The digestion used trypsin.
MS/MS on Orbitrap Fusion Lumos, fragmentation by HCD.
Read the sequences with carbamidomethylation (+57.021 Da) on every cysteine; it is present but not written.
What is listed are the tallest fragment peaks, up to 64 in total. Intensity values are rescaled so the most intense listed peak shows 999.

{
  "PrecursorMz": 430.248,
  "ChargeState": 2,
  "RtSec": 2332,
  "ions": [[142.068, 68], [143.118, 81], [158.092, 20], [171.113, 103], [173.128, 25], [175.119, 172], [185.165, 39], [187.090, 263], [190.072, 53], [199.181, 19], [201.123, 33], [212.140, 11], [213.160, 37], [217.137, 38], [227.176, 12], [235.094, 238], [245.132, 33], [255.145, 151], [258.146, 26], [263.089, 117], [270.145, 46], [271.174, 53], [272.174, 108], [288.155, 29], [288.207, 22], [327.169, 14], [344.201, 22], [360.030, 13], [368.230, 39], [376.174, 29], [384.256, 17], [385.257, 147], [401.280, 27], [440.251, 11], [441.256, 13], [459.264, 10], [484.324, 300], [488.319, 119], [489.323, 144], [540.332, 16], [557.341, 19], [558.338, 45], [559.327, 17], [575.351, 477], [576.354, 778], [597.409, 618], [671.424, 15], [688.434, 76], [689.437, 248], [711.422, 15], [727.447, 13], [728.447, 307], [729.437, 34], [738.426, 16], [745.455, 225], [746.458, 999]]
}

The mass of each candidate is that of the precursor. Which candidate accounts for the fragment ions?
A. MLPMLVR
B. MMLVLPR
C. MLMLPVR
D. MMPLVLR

B, which is MMLVLPR. Matched b and y ion counts: 3 for A, 8 for B, 5 for C and 5 for D.

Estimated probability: 0.99
Annotated peaks: 175.119 y1, 272.174 y2, 385.257 y3, 484.324 y4, 597.409 y5, 728.447 y6, 263.089 b2, 376.174 b3, 158.092 y1-NH3, 255.145 y2-NH3, 368.230 y3-NH3, 711.422 y6-NH3, 235.094 a2, 344.201 MLV internal